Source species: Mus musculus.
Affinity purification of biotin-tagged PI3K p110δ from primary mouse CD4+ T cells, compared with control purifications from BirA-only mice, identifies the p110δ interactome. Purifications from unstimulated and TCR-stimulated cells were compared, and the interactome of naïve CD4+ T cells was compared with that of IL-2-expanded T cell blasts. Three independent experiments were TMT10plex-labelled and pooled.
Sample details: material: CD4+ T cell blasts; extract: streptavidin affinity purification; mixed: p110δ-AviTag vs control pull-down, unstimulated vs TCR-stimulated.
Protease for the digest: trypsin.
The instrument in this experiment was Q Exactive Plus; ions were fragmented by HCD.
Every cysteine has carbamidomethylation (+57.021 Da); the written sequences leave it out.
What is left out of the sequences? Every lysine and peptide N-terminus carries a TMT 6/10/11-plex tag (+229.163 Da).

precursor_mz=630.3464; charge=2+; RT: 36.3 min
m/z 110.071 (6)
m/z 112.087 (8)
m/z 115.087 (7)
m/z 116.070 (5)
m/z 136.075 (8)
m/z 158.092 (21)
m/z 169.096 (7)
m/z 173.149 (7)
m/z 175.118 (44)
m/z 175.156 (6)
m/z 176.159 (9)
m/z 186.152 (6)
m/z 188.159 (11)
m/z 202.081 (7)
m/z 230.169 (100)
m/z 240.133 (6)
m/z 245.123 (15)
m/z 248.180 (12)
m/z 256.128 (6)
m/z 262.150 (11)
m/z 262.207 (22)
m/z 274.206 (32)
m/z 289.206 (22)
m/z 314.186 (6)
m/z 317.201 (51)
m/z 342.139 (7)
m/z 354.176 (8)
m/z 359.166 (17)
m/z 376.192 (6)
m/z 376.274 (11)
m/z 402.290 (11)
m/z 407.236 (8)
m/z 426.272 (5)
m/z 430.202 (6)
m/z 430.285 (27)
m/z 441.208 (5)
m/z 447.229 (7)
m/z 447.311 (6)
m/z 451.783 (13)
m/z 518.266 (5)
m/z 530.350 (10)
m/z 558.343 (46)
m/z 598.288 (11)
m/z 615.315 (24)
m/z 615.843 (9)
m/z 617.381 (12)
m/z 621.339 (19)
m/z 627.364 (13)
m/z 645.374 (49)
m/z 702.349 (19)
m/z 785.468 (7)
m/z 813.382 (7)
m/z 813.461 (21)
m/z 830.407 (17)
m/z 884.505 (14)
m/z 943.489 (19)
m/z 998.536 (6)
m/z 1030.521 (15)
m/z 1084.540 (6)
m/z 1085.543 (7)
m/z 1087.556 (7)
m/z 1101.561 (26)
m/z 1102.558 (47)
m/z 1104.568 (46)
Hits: {"SLQSPAANSR": "99%"}
Molecular formula: C49[13C]4H91N16[15N]O18
Calculated monoisotopic mass: 1258.6833 Da
Mass error: -4.0 ppm
Bonds covered: 9 of 9
Source protein: DNA excision repair protein ERCC-6-like (Ercc6l, Q8BHK9)
Position in protein: 977-986
Protein's organism: Mus musculus
Measured neutral mass: 1258.678 Da
Order not shown by the fragments: none
Peak assignments: Imm-R-17 = 112.087 | y1-17 = 158.092 | int PA = 169.096 | y1 = 175.118 | int NS = 202.081 | whole tag = 230.169 | int PAA = 240.133 | y2-17 = 245.123 | int SPA = 256.128 | y2 = 262.150 | a1 = 289.206 | b1 = 317.201 | int PAAN = 354.176 | y3-17 = 359.166 | y3 = 376.192 | a2 = 402.290 | y4-17 = 430.202 | b2 = 430.285 | int PAANS = 441.208 | y4 = 447.229 | y5 = 518.266 | a3 = 530.350 | b3 = 558.343 | y6-17 = 598.288 | y6 = 615.315 | a4 = 617.381 | precursor-18^2 = 621.339 | b4-18 = 627.364 | b4 = 645.374 | y7 = 702.349 | a6 = 785.468 | y8-17 = 813.382 | b6 = 813.461 | y8 = 830.407 | b7 = 884.505 | y9 = 943.489 | b8 = 998.536